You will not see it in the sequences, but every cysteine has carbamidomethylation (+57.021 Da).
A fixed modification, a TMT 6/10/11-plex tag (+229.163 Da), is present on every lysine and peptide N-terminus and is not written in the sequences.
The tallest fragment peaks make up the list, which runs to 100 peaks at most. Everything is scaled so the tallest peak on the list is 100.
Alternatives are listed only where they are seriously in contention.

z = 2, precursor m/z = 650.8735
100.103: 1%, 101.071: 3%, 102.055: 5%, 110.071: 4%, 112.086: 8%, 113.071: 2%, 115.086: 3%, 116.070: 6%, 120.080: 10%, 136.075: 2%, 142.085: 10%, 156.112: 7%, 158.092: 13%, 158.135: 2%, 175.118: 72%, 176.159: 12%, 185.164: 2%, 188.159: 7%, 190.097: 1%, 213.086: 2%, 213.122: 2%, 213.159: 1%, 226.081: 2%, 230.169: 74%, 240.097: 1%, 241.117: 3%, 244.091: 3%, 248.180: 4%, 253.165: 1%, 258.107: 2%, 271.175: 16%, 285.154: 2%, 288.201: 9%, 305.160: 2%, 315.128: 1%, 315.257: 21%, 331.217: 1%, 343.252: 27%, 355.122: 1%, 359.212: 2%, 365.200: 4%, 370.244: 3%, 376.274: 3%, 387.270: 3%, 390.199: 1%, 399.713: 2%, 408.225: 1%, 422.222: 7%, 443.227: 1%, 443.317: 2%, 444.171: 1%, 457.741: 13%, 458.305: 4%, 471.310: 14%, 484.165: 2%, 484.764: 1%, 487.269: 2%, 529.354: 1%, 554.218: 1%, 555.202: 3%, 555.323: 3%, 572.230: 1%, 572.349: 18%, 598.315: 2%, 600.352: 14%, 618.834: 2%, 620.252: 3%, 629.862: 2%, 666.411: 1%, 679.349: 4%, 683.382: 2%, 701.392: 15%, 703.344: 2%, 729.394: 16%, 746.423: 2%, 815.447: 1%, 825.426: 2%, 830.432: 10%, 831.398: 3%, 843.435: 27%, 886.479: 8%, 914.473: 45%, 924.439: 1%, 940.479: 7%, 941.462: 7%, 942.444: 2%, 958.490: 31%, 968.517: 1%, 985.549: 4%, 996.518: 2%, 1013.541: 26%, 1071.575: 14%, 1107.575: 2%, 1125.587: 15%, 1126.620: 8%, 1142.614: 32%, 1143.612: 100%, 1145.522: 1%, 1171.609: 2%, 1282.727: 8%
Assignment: IQEENAVLR [near certain, 99%]
Elemental formula: C53[13C]4H98N15[15N]O18; Monoisotopic mass: 1299.7350 Da; Mass error: -1.9 ppm; Cleavages seen: 8 of 8; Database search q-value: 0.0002; From protein: Uncharacterized protein (NEMVEDRAFT_v1g244570, A7SDV7); Residues: 222-230; Precursor neutral mass: 1299.732 Da; Order taken from the database: none
Assigned peaks: whole tag 230.169; y1 175.118; b6 914.473; y8 958.490; b1 343.252; b5 843.435; b7 1013.541; a1 315.257; y5 572.349; b4 729.394; y2-NH3 271.175; y6 701.392; b2 471.310; b3 600.352; y1-NH3 158.092; y7 830.432; y2 288.201; imm(R-NH3) 112.086; a6 886.479; b8 1126.620; y8-NH3 941.462; y8-H2O 940.479; imm(E) 102.055; y4 458.305; a7 985.549; imm(Q) 101.071; internal-EN 244.091; y5-NH3 555.323; y3 387.270; y3-NH3 370.244; internal-QE 258.107; b5-H2O 825.426; internal-VL-CO 185.164; b7-NH3 996.518; a2 443.317; internal-EN-H2O 226.081; y6-H2O 683.382; internal-NAV 285.154; internal-EENA 444.171; a5 815.447; internal-VL 213.159; internal-ENA 315.128; internal-QE-H2O 240.097

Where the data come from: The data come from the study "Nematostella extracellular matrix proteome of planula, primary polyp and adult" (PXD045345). Sample species: Nematostella vectensis. Recorded for this sample: material: decellularized mesoglea (extracellular matrix). Proteins were subjected to digestion with trypsin. Recorded on Q Exactive.